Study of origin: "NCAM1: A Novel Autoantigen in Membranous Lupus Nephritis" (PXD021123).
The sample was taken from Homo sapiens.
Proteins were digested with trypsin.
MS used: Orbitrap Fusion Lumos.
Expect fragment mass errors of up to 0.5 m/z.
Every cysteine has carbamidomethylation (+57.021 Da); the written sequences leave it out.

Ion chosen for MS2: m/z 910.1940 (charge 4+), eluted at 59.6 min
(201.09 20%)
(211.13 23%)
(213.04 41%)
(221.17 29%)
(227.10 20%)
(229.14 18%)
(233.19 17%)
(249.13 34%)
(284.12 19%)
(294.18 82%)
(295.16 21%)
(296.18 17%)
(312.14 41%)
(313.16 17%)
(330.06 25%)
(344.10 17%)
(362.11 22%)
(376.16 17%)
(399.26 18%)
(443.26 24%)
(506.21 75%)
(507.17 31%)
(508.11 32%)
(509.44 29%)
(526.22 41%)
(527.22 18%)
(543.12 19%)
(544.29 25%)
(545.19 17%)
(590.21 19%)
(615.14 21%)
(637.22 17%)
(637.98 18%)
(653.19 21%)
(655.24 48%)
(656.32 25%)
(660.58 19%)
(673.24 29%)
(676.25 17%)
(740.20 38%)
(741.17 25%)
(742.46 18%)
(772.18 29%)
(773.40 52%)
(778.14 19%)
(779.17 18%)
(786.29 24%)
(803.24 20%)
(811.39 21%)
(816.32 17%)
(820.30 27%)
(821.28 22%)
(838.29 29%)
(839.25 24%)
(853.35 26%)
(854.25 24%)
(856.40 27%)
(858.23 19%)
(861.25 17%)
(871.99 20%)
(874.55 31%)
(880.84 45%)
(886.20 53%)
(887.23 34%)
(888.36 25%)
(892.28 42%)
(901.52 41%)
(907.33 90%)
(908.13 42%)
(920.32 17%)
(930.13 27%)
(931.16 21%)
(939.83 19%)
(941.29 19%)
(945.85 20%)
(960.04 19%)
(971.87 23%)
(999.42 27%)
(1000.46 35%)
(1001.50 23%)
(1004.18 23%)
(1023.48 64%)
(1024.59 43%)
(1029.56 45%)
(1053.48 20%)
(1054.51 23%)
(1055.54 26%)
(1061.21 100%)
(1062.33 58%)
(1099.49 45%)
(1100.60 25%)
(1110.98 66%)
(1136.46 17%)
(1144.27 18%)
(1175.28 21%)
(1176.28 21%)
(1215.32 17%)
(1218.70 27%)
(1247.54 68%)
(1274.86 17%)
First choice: ETVLTFIDPEGSEVDM(ox)VEEIDHIGIISFPDFK [99%]
Mods: oxidation on M16
Formula: C164H249N35O56S
Error: +1.0 ppm
Share of listed intensity explained: 34%
Cleavages seen: 17 of 31
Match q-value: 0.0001
Protein: Complement C5 (C5, P01031)
Location: 158-189
Species: Homo sapiens
Order not fixed by the main ion series: E1-V3, F6-D8, P9-E10, D15-M16, V17-H22, G24-I25, P29-D30, F31-K32
What each peak is:
294.18 → y2 +FK
506.21 → y4 +PD
653.19 → y5 +F
740.20 → y6 +S
853.35 → y7 +I
1023.48 → y9 +GI
1136.46 → y10 +I
930.13 → y16++
1061.21 → y18++ +DM(ox)
1110.98 → y19++ +V
1175.28 → y20++ +E
1218.70 → y21++ +S
1247.54 → y22++ +G
907.33 → y24+++ +PE
330.06 → b3 +ETV
443.26 → b4 +L
544.29 → b5 +T
312.14 → b3-H2O
526.22 → b5-H2O
673.24 → b6-H2O
507.17 → y4 isotope
527.22 → b5-H2O isotope
1024.59 → y9 isotope